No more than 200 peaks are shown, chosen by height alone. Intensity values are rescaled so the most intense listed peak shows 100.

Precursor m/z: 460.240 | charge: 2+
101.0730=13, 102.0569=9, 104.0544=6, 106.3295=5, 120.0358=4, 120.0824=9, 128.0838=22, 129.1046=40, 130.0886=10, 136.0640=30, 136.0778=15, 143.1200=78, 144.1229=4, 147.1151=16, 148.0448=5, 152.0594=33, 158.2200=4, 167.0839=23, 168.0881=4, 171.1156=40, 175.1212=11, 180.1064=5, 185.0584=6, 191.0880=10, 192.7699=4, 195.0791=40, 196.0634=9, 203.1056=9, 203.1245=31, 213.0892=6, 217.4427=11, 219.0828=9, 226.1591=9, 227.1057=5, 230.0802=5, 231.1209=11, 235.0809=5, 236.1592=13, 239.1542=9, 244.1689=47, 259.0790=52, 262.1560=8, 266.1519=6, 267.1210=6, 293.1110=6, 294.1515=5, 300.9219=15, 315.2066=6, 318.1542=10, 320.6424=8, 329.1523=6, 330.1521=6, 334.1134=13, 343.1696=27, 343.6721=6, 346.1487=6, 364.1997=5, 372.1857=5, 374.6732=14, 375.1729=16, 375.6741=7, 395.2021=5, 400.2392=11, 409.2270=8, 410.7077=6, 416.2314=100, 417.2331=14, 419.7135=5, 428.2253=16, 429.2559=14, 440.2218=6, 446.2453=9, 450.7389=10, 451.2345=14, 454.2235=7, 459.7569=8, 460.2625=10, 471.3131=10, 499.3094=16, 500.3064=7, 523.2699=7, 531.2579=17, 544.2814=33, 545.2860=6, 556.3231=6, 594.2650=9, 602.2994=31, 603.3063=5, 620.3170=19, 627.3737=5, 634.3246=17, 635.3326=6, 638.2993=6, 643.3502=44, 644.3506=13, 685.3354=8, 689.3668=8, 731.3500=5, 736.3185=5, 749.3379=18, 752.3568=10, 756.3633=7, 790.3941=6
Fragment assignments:
Imm-Q 101.0730
Imm-E 102.0569
Imm-M 104.0544
y1-H2O 129.1046
y1-NH3 130.0886
a2 143.1200
a2 isotope 144.1229
y1 147.1151
b2 171.1156
y2 294.1515
y3 395.2021
precursor-H2O²⁺ 451.2345
y5 620.3170
y6-H2O 731.3500
First choice: GIEPQTM(+15.99)K
Probability: 99%
Cleavages seen: 5 of 7
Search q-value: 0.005
Protein match: Peptide chain release factor 3 (prfC, A0A1D2K1X5)
Position in protein: 117-124
Measured neutral mass: 918.465 Da
Order not fixed by the main ion series: G1-I2, P4-Q5

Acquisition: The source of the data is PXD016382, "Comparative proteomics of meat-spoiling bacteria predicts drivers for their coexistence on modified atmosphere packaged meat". The sample: material: bacterial cells; medium: meat simulation medium; time: exponential growth phase. Digestion enzyme: trypsin. Mass spectrometer Q Exactive HF-X, fragmentation HCD.